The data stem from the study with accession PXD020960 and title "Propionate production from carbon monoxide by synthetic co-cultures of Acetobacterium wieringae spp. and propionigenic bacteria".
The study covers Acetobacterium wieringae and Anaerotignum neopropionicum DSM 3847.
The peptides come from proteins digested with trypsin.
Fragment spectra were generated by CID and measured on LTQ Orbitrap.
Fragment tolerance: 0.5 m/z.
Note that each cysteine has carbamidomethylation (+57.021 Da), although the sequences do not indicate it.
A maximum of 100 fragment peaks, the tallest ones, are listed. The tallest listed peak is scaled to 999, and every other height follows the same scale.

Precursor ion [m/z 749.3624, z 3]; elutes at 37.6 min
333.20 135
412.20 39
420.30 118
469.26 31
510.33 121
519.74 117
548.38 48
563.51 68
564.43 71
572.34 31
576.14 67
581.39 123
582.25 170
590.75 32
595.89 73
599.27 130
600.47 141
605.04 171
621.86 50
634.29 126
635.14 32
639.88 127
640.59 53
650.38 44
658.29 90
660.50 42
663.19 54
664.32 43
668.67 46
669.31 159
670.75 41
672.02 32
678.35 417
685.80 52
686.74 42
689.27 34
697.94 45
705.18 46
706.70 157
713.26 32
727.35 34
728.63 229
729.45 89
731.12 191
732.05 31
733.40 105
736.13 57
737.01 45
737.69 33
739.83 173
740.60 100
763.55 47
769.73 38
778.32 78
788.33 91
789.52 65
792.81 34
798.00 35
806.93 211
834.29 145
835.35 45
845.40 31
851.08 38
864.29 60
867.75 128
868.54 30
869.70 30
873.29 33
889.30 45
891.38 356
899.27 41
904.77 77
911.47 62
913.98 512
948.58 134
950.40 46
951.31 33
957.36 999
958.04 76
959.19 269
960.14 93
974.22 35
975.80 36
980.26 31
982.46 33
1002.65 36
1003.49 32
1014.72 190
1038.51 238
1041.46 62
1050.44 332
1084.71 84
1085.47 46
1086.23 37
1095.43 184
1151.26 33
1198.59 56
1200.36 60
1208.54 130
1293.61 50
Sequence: DTEGGAGHGSLIIFGAEDVSDAK
ID confidence: 0.99
Competing matches: n/a
Elemental formula: C95H148N26O37; Calculated mass: 2245.0499 Da; Bonds covered: 9 of 22; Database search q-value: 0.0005; From protein: Propanediol utilization microcompartment protein PduB (pduB, A0A1F2PF52); Protein positions: 106-128; Species: Acetobacterium wieringae; Precursor neutral mass: 2245.065 Da; Order taken from the database: D1-L11, A16-E17, D18-V19, D21-A22
Annotation:
- y3, 333.20
- y4, 420.30
- y6, 634.29
- y8, 834.29
- y9, 891.38
- y10, 1038.51
- y10^2, 519.74
- b11, 982.46
- b12, 1095.43
- b13, 1208.54
- b13^2, 605.04
- b14^2, 678.35
- b15^2, 706.70
- b17^2, 806.93
- b19^2, 913.98
- b20^2, 957.36
- b22^2, 1050.44
- b14-H2O^2, 669.31
- b20-H2O^2, 948.58
- y6+i, 635.14
- y8+i, 835.35